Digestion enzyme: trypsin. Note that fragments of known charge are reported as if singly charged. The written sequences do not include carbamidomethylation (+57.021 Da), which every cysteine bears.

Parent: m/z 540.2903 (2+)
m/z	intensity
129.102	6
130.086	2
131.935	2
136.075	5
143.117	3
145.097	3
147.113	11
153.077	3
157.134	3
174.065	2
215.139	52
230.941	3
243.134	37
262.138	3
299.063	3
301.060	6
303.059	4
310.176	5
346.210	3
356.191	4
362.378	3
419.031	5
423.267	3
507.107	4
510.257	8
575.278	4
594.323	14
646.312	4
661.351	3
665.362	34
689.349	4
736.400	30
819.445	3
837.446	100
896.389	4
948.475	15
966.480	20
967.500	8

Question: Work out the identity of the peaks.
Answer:
mz,ion
147.11,y1 +K
310.18,y2 +Y
594.32,y5 +GNL
665.36,y6 +A
736.40,y7 +A
837.45,y8 +T
966.48,y9 +E
243.13,b2 +IE
129.10,y1-H2O
130.09,y1-NH3
948.48,y9-H2O
215.14,a2
356.19,int(AGNL)
136.08,imm Y

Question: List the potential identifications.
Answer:
#1 IETAAGNLYK (0.99)

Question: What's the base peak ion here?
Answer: You are looking at y8 at m/z 837.446, which corresponds to the last 8 residues (TAAGNLYK), charge 1+.

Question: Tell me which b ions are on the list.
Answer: b2.

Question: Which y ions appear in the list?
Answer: y1, y2, y5, y6, y7, y8 and y9.

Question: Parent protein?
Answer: Pyruvate dehydrogenase E1 component subunit alpha (LOC113499844, A0A7E5W6S4, Trichoplusia ni), residues 78 to 87.